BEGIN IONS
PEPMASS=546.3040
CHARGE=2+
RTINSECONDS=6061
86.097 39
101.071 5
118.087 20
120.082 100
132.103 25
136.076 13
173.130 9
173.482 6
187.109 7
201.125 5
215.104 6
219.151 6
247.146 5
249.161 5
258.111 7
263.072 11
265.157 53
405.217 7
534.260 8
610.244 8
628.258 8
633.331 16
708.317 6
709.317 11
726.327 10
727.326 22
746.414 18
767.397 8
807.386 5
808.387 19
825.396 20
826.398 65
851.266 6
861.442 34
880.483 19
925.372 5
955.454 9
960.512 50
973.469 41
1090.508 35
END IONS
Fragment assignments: 132.103 [y1], 405.217 [b3], 534.260 [b4], 633.331 [b5], 746.414 [b6], 861.442 [b7], 960.512 [b8], 249.161 [a2], 86.097 [immonium L/I], 101.071 [immonium Q], 136.076 [immonium Y]
Putative peptide: YLQEVIDVL, probability 0.99
Chemical formula: C51H82N10O16
Monoisotopic mass: 1090.5910 Da
Mass error: +2.2 ppm
Share of listed intensity explained: 29%
Cleavages seen: 6 of 8
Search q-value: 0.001
Species: Homo sapiens
Residues the ladder does not order: Y1-Q3

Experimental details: Sample species: Homo sapiens. Take into account that no protease digestion was applied to these peptides. These spectra were measured on Orbitrap Fusion.